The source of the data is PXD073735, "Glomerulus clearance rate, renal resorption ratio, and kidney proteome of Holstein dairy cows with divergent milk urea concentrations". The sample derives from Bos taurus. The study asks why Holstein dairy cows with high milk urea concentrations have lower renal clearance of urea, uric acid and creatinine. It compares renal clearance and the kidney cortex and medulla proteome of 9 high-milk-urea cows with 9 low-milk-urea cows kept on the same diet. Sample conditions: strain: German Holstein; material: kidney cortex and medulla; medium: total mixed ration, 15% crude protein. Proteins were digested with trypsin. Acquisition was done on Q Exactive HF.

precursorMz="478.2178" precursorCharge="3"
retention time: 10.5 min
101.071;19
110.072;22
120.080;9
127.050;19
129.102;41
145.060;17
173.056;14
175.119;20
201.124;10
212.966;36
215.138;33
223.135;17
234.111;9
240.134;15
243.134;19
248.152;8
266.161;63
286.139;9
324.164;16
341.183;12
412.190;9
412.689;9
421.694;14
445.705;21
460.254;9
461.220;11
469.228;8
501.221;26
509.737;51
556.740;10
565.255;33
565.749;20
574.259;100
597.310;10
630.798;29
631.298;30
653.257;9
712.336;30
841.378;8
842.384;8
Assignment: GDIEQNESDNRR, confident, 99%
Backbone bonds with an ion: 7 of 11
Protein match: Ras GTPase-activating protein-binding protein 2 (G3BP2, F6R199)
Species: Bos taurus
Measured neutral mass: 1431.632 Da
Residues whose order the peaks leave open: G1-D2, N6-E7, S8-D9, N10-R11
Fragment assignments:
immonium Q: 101.071
a2: 145.060
b2: 173.056
y1: 175.119
internal-IE-CO: 215.138
y3²⁺: 223.135
internal-IE: 243.134
b3: 286.139
y5²⁺: 324.164
y7²⁺: 445.705
y8-NH3²⁺: 501.221
y8²⁺: 509.737
y9-H2O²⁺: 565.255
y9-NH3²⁺: 565.749
y9²⁺: 574.259
y10²⁺: 630.798
y10²⁺ 13C: 631.298